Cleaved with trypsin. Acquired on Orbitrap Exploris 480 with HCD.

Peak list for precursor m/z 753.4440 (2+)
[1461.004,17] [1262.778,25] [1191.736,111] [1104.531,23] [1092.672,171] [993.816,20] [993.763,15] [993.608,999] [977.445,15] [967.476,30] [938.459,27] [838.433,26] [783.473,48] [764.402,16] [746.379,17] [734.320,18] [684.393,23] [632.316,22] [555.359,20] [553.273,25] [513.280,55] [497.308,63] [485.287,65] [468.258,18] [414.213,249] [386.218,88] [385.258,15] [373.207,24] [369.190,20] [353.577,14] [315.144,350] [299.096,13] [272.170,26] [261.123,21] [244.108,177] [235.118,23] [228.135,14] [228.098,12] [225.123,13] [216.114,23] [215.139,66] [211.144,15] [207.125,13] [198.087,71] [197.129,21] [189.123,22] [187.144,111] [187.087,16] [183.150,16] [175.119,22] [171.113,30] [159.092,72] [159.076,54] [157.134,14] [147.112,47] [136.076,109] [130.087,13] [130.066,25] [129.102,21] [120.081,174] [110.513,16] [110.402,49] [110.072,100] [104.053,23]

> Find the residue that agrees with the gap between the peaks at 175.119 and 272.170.
The peaks are 97.051 apart, matching proline (P) with residue mass 97.053.

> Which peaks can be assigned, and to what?
159.092: immonium W, 171.113: int. AV, 175.119: y1, 183.150: int. PL-CO, 197.129: int. VP, 211.144: int. PL, 216.114: a2, 244.108: b2, 272.170: y2, 315.144: b3, 385.258: y3, 386.218: a4, 414.213: b4, 485.287: a5, 497.308: y9(2+), 513.280: b5, 555.359: y5, 684.393: y6, 783.473: y7, 993.608: y9, 1092.672: y10, 1191.736: y11, 1262.778: y12

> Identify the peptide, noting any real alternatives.
GWAVVPLVEGLLPR 99%

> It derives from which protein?
Capsule polysaccharide biosynthesis (Pden_3555, A1B7Y1), residues 527 to 540.

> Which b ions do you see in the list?
b2, b3, b4 and b5.